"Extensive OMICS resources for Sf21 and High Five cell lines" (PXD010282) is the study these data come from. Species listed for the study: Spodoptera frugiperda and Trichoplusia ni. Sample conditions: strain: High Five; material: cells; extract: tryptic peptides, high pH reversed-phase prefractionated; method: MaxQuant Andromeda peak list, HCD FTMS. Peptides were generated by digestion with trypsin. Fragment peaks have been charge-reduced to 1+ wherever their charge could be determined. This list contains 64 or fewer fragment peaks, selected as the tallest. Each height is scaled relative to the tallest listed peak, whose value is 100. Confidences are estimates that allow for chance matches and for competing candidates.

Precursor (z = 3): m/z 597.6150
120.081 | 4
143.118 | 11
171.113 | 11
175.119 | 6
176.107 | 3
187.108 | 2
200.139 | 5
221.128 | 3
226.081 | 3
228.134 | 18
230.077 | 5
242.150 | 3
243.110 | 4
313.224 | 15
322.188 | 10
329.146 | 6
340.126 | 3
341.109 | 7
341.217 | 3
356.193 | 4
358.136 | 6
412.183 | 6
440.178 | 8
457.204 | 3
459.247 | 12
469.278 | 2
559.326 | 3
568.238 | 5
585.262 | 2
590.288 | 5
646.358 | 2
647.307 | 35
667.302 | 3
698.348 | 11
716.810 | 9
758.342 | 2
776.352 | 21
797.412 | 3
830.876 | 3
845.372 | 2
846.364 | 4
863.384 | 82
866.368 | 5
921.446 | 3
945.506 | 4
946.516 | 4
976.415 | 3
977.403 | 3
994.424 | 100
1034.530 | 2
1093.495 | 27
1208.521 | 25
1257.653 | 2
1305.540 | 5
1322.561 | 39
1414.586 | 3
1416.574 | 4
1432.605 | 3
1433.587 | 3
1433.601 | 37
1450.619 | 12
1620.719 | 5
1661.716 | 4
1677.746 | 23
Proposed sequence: IGGIQNDVMSEGMHFR (firm)
Modified residues: none
Formula: C75H119N23O24S2
Precursor mass error: -0.4 ppm
Source protein: Prohibitin (LOC113495703, A0A7E5VQE8)
Taxon: Trichoplusia ni
Fragment ions:
120.081 | 4 "imm(F)"
143.118 | 11 "a_2"
171.113 | 11 "b_2"
175.119 | 6 "y_1"
176.107 | 3 "n/a"
187.108 | 2 "n/a"
200.139 | 5 "a_3"
221.128 | 3 "n/a"
226.081 | 3 "n/a"
228.134 | 18 "b_3"
230.077 | 5 "int ND"
242.150 | 3 "int IQ"
243.110 | 4 "int QN"
313.224 | 15 "a_4"
322.188 | 10 "y_2"
329.146 | 6 "int NDV"
340.126 | 3 "n/a"
341.109 | 7 "n/a"
341.217 | 3 "b_4"
356.193 | 4 "int IQN"
358.136 | 6 "int QND"
412.183 | 6 "n/a"
440.178 | 8 "n/a"
457.204 | 3 "int QNDV"
459.247 | 12 "y_3"
469.278 | 2 "b_5"
559.326 | 3 "n/a"
568.238 | 5 "n/a"
585.262 | 2 "n/a"
590.288 | 5 "y_4"
646.358 | 2 "n/a"
647.307 | 35 "y_5"
667.302 | 3 "n/a"
698.348 | 11 "b_7"
716.810 | 9 "y_12-H2O^2"
758.342 | 2 "y_6-H2O"
776.352 | 21 "y_6"
797.412 | 3 "b_8"
830.876 | 3 "n/a"
845.372 | 2 "y_7-H2O"
846.364 | 4 "y_7-NH3"
863.384 | 82 "y_7"
866.368 | 5 "n/a"
921.446 | 3 "n/a"
945.506 | 4 "n/a"
946.516 | 4 "n/a"
976.415 | 3 "y_8-H2O"
977.403 | 3 "y_8-NH3"
994.424 | 100 "y_8"
1034.530 | 2 "n/a"
1093.495 | 27 "y_9"
1208.521 | 25 "y_10"
1257.653 | 2 "n/a"
1305.540 | 5 "y_11-NH3"
1322.561 | 39 "y_11"
1414.586 | 3 "n/a"
1416.574 | 4 "n/a"
1432.605 | 3 "y_12-H2O"
1433.587 | 3 "y_12-NH3"
1433.601 | 37 "n/a"
1450.619 | 12 "y_12"
1620.719 | 5 "y_14"
1661.716 | 4 "n/a"
1677.746 | 23 "y_15"